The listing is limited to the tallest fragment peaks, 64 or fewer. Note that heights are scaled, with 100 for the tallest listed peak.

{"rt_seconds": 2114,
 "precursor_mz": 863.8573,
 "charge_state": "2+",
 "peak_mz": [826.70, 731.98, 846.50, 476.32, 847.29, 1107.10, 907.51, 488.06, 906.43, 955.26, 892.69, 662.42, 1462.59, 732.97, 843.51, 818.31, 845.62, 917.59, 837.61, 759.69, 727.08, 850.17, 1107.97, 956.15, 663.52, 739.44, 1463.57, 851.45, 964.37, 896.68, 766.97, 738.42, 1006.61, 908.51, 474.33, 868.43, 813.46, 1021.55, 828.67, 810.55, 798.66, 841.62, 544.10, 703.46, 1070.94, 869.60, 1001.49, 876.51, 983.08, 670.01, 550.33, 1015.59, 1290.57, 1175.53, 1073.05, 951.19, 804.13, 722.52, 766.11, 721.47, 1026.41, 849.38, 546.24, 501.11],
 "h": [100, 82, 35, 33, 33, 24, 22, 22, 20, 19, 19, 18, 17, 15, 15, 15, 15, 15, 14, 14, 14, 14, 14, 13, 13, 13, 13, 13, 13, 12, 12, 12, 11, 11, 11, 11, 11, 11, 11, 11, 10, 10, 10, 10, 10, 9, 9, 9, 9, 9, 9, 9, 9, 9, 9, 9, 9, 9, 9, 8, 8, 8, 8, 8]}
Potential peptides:
  TYGN[Deamidated]DC[Carbamidomethyl]FFC[Carbamidomethyl]SEVVK 95%
Elemental formula: C75H107N17O26S2
Explained intensity: 19%
Cleavages seen: 8 of 13
Taxon: Equus caballus
Peak assignments:
y4 474.33
y6 721.47
y7 868.43
y8 1015.59
y9 1175.53
y10 1290.57
y12 1462.59
y12^2 731.98
y13^2 813.46
y7-NH3 851.45
y11^2 or y6-H2O 703.46

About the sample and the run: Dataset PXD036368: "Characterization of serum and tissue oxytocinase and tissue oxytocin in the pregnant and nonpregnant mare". The sample derives from Equus caballus. Tissue homogenized in RIPA buffer, SDS-PAGE, gel bands excised, in-gel trypsin digestion; nanoLC on PepMap C18 with a 60 min gradient, Orbitrap Fusion positive mode, DDA with CID ion-trap MS/MS. Proteins were digested with trypsin. Acquired on Orbitrap Fusion. The fragment scans are low resolution (about ±0.5 m/z).